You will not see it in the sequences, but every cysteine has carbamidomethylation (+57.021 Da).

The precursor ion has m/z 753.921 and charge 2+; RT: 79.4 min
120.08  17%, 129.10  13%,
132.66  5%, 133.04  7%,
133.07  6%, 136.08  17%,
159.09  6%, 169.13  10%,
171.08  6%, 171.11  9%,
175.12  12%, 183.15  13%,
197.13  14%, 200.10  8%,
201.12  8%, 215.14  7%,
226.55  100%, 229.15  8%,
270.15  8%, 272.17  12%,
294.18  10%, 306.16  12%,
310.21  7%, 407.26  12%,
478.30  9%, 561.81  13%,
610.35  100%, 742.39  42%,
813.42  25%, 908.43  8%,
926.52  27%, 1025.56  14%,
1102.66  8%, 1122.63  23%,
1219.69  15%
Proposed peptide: STVPPVIAPLPEMR
Confidence: high, 99%
Mods: none; Explained intensity: 58%; Bonds covered: 7 of 13; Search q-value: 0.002; Protein: LuxR family transcriptional regulator (CBS1_07530, A0ABX5QSV3); Location: 260-273; Termini: one end was not made by the enzyme; Order not shown by the fragments: S1-V3, P5-V6, P9-E12
Ion assignments: 169.13 [internal VP-CO], 171.08 [b2-H2O], 175.12 [y1], 197.13 [internal VP], 201.12 [internal TV], 270.15 [b3-H2O], 294.18 [internal VPP], 306.16 [y2], 310.21 [internal PVI], 407.26 [internal PPVI], 478.30 [internal PPVIA], 561.81 [y10 2+], 610.35 [y11 2+], 742.39 [y6], 813.42 [y7], 926.52 [y8], 1122.63 [y10], 1219.69 [y11]

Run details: Organism: Fervidobacterium changbaicum. The sample: strain: CBS-1; genome: CP026721. Protease: trypsin. Instrument | Orbitrap Exploris 480.